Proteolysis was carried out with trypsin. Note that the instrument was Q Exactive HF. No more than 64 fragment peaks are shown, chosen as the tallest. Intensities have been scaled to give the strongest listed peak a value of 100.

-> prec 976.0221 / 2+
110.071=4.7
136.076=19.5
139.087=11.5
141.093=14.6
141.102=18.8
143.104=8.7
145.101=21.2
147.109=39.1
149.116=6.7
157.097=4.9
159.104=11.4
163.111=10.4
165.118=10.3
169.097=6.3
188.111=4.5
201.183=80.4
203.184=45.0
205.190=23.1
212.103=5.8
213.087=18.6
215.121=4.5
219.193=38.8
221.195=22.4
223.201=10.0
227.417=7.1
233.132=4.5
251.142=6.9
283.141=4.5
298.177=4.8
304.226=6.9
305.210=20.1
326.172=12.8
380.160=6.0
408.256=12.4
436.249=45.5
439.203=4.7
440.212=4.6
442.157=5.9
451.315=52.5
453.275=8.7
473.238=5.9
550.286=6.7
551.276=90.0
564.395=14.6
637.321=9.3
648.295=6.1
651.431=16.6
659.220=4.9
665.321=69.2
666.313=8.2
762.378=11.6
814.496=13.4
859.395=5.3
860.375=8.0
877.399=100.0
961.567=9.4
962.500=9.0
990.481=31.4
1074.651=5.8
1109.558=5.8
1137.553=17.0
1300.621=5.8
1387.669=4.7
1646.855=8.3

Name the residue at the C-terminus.
Lysine, written K.

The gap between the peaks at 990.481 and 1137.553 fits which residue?
The residue mass of phenylalanine (F) is 147.068, which matches the gap of 147.072.

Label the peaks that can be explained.
ion	m/z
y1	451.315
y2	564.395
y3	651.431
y4	814.496
y5	961.567
y6	1074.651
b1	436.249
b2	551.276
b3	665.321
b4	762.378
b5	877.399
b6	990.481
b7	1137.553
b8	1300.621
b9	1387.669
b3-NH3	648.295
b5-H2O	859.395
b5-NH3	860.375
a1	408.256
a3	637.321
a7	1109.558
internal NP	212.103
internal PD	213.087
internal PDI	326.172
internal NPDI	440.212
internal DNPD	442.157
internal PDIF	473.238
imm. Y	136.076
intact tag	305.210

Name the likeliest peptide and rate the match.
(itraq8)-MDNPDIFYSLK(itraq8)
ID confidence: confident

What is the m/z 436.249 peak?
mz=436.249; ion=b1; description=the first residue (M), charge 1+

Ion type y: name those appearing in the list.
y1, y2, y3, y4, y5 and y6.